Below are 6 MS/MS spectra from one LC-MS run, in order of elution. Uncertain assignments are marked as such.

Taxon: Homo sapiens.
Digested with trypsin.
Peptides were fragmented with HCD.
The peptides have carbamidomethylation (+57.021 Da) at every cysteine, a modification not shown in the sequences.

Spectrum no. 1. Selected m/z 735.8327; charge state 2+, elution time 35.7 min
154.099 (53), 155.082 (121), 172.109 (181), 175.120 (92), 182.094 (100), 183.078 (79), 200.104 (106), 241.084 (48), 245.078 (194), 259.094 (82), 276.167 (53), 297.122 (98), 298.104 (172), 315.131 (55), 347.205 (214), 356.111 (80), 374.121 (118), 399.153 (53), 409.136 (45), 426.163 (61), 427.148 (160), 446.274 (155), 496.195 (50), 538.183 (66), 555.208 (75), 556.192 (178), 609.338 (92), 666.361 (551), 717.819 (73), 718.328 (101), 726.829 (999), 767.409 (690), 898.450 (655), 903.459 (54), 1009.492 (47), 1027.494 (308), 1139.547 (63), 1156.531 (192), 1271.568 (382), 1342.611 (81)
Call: QADEEMTGYVATR - 0.99
Assignments: 172.109: a2, 175.120: y1, 182.094: b2-H2O, 183.078: b2-NH3, 200.104: b2, 241.084: int EE-H2O, 245.078: int DE, 259.094: int EE, 276.167: y2, 297.122: b3-H2O, 298.104: b3-NH3, 315.131: b3, 347.205: y3, 356.111: int DEE-H2O, 374.121: int DEE, 426.163: b4-H2O, 427.148: b4-NH3, 446.274: y4, 555.208: b5-H2O, 556.192: b5-NH3, 609.338: y5, 666.361: y6, 726.829: prec-H2O²⁺, 767.409: y7, 898.450: y8, 1027.494: y9, 1156.531: y10, 1271.568: y11, 1342.611: y12

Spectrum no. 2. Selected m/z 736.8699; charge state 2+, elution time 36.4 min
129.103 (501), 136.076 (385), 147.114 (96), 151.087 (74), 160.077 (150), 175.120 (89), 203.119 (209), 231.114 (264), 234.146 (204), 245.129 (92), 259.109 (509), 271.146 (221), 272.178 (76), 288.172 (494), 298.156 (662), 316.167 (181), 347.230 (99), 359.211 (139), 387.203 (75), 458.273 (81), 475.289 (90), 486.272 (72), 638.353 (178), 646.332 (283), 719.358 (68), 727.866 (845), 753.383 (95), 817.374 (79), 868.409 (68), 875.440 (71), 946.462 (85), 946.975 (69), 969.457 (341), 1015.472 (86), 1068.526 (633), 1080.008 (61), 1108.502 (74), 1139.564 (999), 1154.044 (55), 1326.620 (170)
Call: [+42.0106]-KYAVTDDYQLSK - 0.99
Assignments: 129.103: y1-H2O, 136.076: imm. Y, 147.114: y1, 234.146: y2, 316.167: b2-H2O, 347.230: y3, 387.203: b3-H2O, 475.289: y4, 486.272: b4-H2O, 638.353: y5, 727.866: prec-H2O²⁺, 753.383: y6, 817.374: b7-H2O, 868.409: y7, 969.457: y8, 1068.526: y9, 1108.502: b9-H2O, 1139.564: y10, 1326.620: b11

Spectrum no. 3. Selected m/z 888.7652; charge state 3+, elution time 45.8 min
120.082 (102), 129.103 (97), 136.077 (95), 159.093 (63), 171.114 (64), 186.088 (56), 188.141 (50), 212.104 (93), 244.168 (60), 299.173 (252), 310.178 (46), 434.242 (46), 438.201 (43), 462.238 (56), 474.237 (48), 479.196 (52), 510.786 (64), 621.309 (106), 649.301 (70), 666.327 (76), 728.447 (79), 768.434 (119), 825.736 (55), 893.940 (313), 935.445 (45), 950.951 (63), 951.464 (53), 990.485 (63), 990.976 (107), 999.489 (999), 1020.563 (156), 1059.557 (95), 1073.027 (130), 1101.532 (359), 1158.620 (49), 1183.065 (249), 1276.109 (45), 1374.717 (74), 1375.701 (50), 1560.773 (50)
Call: LGQYGFPNPEWSEVSEDAKQLIR at M+1 - 0.90
Assignments: 120.082: imm. F, 136.077: imm. Y, 159.093: imm. W, 171.114: b2, 299.173: b3, 462.238: b4, 649.301: b6-NH3, 666.327: b6, 893.940: y15²⁺, 950.951: y16²⁺, 990.485: y17-H2O²⁺, 990.976: y17-NH3²⁺, 999.489: y17²⁺, 1059.557: y9, 1073.027: y18²⁺, 1101.532: y19²⁺, 1158.620: y10, 1183.065: y20²⁺, 1374.717: y12, 1560.773: y13

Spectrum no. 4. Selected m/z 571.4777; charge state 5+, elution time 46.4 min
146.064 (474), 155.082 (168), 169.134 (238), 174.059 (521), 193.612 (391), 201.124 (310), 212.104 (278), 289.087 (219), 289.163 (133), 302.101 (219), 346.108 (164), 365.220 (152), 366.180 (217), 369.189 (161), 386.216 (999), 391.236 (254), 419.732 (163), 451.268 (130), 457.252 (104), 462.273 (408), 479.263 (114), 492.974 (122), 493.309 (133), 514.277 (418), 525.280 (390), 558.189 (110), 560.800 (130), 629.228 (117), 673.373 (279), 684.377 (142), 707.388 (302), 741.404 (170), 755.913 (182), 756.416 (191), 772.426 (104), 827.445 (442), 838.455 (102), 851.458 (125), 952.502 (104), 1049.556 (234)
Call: [+42.0106]-MDGETAEEQGGPVPPPVAPGGPGLGGAPGGR - 0.99
Assignments: 146.064: a1, 155.082: int GP, 174.059: b1, 193.612: y4²⁺, 212.104: int GGP, 289.087: b2, 289.163: y3, 302.101: int DGE, 346.108: b3, 365.220: int PPVA, 366.180: int PGGPG, 369.189: y4-NH3, 386.216: y4, 391.236: int PVPP, 419.732: y10²⁺, 457.252: y5, 462.273: int PPPVA, 479.263: int PVAPGG, 514.277: y6, 525.280: y13²⁺, 558.189: b5-H2O, 560.800: y14²⁺, 629.228: b6-H2O, 684.377: y8, 707.388: y17²⁺, 741.404: y9, 755.913: y18²⁺, 756.416: y18²⁺ iso1, 838.455: y10, 952.502: y12, 1049.556: y13

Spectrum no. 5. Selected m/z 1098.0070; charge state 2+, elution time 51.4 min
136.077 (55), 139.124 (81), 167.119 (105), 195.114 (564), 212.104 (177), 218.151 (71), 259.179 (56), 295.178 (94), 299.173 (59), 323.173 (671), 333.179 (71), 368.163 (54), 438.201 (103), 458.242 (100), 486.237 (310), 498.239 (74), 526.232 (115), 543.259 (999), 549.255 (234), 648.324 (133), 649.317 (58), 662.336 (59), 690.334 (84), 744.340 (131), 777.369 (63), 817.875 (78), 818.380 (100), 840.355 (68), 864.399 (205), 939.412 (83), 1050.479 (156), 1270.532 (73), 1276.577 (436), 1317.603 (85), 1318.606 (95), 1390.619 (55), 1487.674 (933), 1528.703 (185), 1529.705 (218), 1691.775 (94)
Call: [+42.0106]-LGQYGFPNPEWSEVSEDAK - 0.99
Assignments: 136.077: imm. Y, 195.114: b2-H2O, 212.104: int PN, 218.151: y2, 323.173: b3-H2O, 333.179: y3, 368.163: int YGF, 438.201: int PNPE, 486.237: b4-H2O, 543.259: b5-H2O, 549.255: y5, 648.324: y6, 690.334: b6-H2O, 744.340: y13²⁺, 777.369: y7, 817.875: y14²⁺, 818.380: y14²⁺ iso1, 864.399: y8, 1050.479: y9, 1276.577: y11, 1390.619: y12, 1487.674: y13, 1691.775: y15

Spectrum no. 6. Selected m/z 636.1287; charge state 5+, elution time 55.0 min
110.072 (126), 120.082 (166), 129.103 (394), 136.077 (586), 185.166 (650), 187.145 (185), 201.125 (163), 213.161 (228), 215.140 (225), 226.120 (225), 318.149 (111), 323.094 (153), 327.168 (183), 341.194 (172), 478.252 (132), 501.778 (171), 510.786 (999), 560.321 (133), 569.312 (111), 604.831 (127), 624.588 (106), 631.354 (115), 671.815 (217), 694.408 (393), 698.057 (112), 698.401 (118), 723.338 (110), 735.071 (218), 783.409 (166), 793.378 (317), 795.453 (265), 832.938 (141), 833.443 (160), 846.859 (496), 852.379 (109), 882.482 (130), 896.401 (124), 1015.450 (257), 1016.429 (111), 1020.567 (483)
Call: LTITQFMNHPWINQSM[+15.9949]VVPQTPLHTAR - 0.35; alternatively LTITQFM[+15.9949]NHPWINQSMVVPQTPLHTAR - 0.25
Localization is not certain.
Assignments for the first candidate: 110.072: imm. H, 120.082: imm. F, 187.145: a2, 215.140: b2, 327.168: int PQT, 501.778: y9-H2O²⁺, 510.786: y9²⁺, 560.321: y10²⁺, 694.408: y6, 795.453: y7, 1020.567: y9